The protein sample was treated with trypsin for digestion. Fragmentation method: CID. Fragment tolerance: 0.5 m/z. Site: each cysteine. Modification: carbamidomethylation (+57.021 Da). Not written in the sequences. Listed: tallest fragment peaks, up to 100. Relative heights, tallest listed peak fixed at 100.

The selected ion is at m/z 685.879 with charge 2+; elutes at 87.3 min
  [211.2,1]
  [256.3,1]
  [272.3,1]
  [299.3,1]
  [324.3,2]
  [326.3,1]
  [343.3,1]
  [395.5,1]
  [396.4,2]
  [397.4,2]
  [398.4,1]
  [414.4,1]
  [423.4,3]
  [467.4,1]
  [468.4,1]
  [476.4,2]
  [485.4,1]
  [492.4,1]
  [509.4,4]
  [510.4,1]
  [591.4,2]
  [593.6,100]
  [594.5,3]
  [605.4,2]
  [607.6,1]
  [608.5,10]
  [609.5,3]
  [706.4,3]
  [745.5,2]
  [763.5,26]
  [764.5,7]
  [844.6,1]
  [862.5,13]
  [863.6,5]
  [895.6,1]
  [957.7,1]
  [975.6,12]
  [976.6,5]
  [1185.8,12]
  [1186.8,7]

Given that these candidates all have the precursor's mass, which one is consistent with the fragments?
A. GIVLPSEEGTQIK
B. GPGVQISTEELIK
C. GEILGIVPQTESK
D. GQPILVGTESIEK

D fits best.

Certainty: almost certain
Peak identities: 396.4 (b4) | 476.4 (y4) | 509.4 (b5) | 510.4 (b5 13C) | 591.4 (b6-NH3) | 593.6 (y11^2) | 605.4 (y5) | 608.5 (b6) | 609.5 (b6 13C) | 706.4 (y6) | 763.5 (y7) | 764.5 (y7 13C) | 862.5 (y8) | 863.6 (y8 13C) | 975.6 (y9) | 976.6 (y9 13C) | 1185.8 (y11) | 1186.8 (y11 13C)